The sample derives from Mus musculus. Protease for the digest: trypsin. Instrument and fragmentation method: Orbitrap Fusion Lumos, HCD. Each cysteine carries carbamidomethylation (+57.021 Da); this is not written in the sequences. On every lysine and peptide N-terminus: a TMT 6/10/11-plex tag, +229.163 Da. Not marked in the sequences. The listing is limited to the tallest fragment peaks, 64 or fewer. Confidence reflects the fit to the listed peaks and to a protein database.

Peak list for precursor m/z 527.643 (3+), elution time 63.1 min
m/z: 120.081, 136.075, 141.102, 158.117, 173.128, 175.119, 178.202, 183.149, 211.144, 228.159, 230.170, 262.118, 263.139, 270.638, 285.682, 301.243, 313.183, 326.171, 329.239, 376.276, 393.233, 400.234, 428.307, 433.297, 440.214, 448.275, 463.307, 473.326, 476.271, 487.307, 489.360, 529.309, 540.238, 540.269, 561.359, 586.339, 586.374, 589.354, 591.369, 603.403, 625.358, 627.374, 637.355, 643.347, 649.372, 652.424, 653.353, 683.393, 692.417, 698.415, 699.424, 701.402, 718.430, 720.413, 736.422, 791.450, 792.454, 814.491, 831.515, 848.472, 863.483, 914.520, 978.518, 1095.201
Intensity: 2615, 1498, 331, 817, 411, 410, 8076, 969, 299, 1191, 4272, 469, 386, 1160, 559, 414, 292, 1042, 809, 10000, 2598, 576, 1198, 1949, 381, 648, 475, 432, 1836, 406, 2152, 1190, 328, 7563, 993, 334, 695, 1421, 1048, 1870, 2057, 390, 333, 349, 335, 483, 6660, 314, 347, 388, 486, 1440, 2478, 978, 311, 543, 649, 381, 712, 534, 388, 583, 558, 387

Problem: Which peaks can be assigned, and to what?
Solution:
m/z 376.276: y1
m/z 540.269: b2
m/z 653.353: b3
m/z 230.170: intact tag
m/z 393.233: b1
m/z 718.430: y4
m/z 489.360: y2
m/z 625.358: a3
m/z 603.403: y3
m/z 476.271: b2-CH4SO
m/z 136.075: Y immonium
m/z 701.402: y4-NH3
m/z 589.354: b3-CH4SO
m/z 326.171: internal PLD
m/z 183.149: internal LP-CO
m/z 831.515: y5
m/z 586.374: y3-NH3
m/z 914.520: b6-CH4SO
m/z 978.518: b6
m/z 863.483: b5
m/z 440.214: internal PLDN
m/z 814.491: y5-NH3
m/z 586.339: y8-NH3++
m/z 211.144: internal LP

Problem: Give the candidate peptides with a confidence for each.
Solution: YM[Oxidation]LPLDNLK (very strong)

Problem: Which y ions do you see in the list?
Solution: y1, y2, y3, y4 and y5.

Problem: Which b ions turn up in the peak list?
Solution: b1, b2, b3, b5 and b6.

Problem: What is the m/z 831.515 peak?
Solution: The ion y5 accounts for m/z 831.515: the last 5 residues (LDNLK), charge 1+.

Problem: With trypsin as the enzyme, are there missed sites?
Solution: Zero missed sites.